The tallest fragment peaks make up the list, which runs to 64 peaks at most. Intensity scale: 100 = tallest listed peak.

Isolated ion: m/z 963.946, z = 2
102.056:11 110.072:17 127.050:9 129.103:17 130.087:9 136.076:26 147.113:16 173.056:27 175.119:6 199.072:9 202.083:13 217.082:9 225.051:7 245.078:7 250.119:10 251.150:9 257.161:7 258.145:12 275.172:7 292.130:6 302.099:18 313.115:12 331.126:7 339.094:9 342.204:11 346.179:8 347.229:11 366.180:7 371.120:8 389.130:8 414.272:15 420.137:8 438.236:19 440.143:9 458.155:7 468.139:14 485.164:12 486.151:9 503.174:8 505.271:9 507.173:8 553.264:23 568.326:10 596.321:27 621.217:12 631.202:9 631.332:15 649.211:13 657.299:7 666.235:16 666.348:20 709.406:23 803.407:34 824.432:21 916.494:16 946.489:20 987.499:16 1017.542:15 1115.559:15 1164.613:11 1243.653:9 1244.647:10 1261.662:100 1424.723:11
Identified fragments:
| m/z | ion |
|---|---|
| 102.056 | imm E |
| 110.072 | imm H |
| 129.103 | y1-H2O |
| 130.087 | y1-NH3 |
| 136.076 | imm Y |
| 147.113 | y1 |
| 173.056 | b2 |
| 199.072 | ES-H2O internal |
| 202.083 | SN internal |
| 217.082 | ES internal |
| 245.078 | DE internal |
| 251.150 | LH internal |
| 257.161 | y2-H2O |
| 258.145 | y2-NH3 |
| 275.172 | y2 |
| 292.130 | YQ internal |
| 302.099 | b3 |
| 313.115 | ESN-H2O internal |
| 331.126 | ESN internal |
| 346.179 | PFT internal |
| 366.180 | HID internal |
| 371.120 | b4-H2O |
| 389.130 | b4 |
| 438.236 | y3 |
| 485.164 | b5-H2O |
| 486.151 | b5-NH3 |
| 503.174 | b5 |
| 553.264 | y4 |
| 596.321 | PFTLH internal |
| 631.332 | y10^2 |
| 649.211 | b6-NH3 |
| 666.235 | b6 |
| 666.348 | y5 |
| 709.406 | PFTLHI internal |
| 803.407 | y6 |
| 916.494 | y7 |
| 1017.542 | y8 |
| 1164.613 | y9 |
| 1243.653 | y10-H2O |
| 1244.647 | y10-H2O+i |
| 1261.662 | y10 |
| 1424.723 | y11 |
Best match: GDESNYPFTLHIDYQK [99%]
Modified residues: none
Chemical formula: C87H123N21O29
Calculated mass: 1925.8796 Da
Explained intensity: 73%
Backbone bonds with an ion: 14 of 15
Measured neutral mass: 1925.877 Da
Order not fixed by the main ion series: G1-D2

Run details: The proteins had been digested by trypsin. Measurements were performed with Q Exactive as the instrument.